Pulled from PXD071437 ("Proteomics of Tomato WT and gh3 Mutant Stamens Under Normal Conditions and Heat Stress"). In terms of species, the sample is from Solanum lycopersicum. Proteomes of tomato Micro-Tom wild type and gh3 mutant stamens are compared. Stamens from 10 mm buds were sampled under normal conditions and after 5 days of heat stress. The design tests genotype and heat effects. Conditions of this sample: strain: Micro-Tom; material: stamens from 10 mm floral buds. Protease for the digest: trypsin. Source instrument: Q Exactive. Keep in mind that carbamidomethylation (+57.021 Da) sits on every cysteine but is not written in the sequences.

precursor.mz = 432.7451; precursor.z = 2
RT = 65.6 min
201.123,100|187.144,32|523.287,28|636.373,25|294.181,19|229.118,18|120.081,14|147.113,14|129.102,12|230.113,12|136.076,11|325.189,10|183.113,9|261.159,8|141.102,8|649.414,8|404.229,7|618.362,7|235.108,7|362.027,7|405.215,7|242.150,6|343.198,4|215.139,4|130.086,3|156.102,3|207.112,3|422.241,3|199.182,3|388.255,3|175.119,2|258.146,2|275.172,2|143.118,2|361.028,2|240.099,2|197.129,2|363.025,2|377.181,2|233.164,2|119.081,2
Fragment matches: imm(F) 120.08, y(1)-H2O 129.10, y(1)-NH3 130.09, y(1) 147.11, internal-IT-CO 187.14, internal-IT-H2O 197.13, a(2) 201.12, internal-IT 215.14, b(2) 229.12, internal-TQ 230.11, y(2) 294.18, internal-ITQ-H2O 325.19, internal-ITQ 343.20, internal-TQF 377.18, y(3)-H2O 404.23, y(3)-NH3 405.22, y(3) 422.24, y(4) 523.29, y(5)-H2O 618.36, y(5) 636.37
Leading candidate: DLITQFK
ID confidence: 50%
Close rivals: DLLTQFK (50%)
Mass alone cannot separate the I and L versions.
Neutral mass: 863.476 Da